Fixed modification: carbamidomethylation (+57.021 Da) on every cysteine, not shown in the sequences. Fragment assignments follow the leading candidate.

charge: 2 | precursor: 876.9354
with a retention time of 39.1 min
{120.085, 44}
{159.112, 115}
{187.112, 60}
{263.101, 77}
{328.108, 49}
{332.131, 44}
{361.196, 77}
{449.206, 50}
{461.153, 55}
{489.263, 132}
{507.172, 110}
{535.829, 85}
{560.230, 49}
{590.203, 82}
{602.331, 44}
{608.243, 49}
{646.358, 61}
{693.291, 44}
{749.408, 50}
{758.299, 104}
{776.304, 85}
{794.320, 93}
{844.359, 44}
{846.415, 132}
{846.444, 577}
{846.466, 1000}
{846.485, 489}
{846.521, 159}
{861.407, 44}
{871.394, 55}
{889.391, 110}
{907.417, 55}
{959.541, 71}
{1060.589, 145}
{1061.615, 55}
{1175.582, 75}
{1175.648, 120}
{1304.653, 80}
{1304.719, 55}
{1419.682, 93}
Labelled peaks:
mz,ion
361.196,y(2)
489.263,y(3)
602.331,y(4)
749.408,y(5)
846.466,y(6)
959.541,y(7)
1060.589,y(8)
1175.648,y(9)
1304.653,y(10)
1419.682,y(11)
187.112,b(2)
449.206,b(4)
693.291,b(6)
794.320,b(7)
907.417,b(8)
560.230,b(5)-H2O
776.304,b(7)-H2O
889.391,b(8)-H2O
159.112,a(2)
263.101,int(FD)
461.153,int(DEDT)
507.172,int(FDED)
Ranked matches:
#1 SVFDEDTIPFLQWR (confidence 99%)
Chemical formula: C82H117N19O24; Monoisotopic mass: 1751.8519 Da; Mass error: +2.5 ppm; Share of listed intensity explained: 55%; Bond coverage: 11 of 13; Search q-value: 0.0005

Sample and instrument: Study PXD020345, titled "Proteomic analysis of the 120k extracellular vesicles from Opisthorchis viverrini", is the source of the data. The sample comes from Opisthorchis viverrini. The study characterises the proteome of purified 120k extracellular vesicles secreted by adult Opisthorchis viverrini liver flukes. The vesicles were split by sequential extraction into surface peptides released by trypsin shaving, intravesicular cargo proteins and membrane proteins. Cargo and membrane proteins were each run on a gel and cut into five slices. Experimental condition: material: 120k extracellular vesicles from adult worm excretory/secretory products; medium: RPMI 1640 with 1% glucose; extract: intravesicular cargo proteins (sonication release); fraction: gel slice 3. The proteins were cleaved with trypsin. Note that the instrument was TripleTOF 6600.